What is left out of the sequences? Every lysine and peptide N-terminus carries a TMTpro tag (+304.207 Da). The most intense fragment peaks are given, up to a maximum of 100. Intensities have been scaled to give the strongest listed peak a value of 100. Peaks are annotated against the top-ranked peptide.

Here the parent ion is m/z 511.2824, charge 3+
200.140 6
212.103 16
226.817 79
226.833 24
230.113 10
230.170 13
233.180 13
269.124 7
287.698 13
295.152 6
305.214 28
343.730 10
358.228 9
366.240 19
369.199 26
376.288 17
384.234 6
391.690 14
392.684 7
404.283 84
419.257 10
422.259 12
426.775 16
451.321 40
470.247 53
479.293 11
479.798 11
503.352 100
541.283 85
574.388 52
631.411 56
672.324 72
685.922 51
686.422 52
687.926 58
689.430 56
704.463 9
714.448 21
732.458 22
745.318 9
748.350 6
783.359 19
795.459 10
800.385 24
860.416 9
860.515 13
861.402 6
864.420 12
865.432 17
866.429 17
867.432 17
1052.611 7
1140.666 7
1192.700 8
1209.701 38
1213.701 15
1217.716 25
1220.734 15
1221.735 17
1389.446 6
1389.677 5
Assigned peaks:
  212.103 TQ-H2O internal
  230.113 TQ internal
  295.152 y2-NH3
  305.214 tag ion
  369.199 y3
  376.288 a1
  391.690 y7-H2O++
  404.283 b1
  470.247 y4
  503.352 b2
  541.283 y5
  574.388 b3
  631.411 b4
  672.324 y6
  704.463 a5
  714.448 b5-H2O
  732.458 b5
  783.359 y7-NH3
  800.385 y7
  860.515 b6
Leading candidate: VVAGTQMATGHR (confidence 0.99)
PTMs: only the fixed ones | Molecular formula: C58[13C]7H111N19[15N]2O19S | Calculated monoisotopic mass: 1530.8261 Da | Cleavage: one end was not made by the enzyme | Stretches of unproven order: G10-R12

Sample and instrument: Enzymatic digestion was performed using trypsin. Instrument | Orbitrap Fusion Lumos.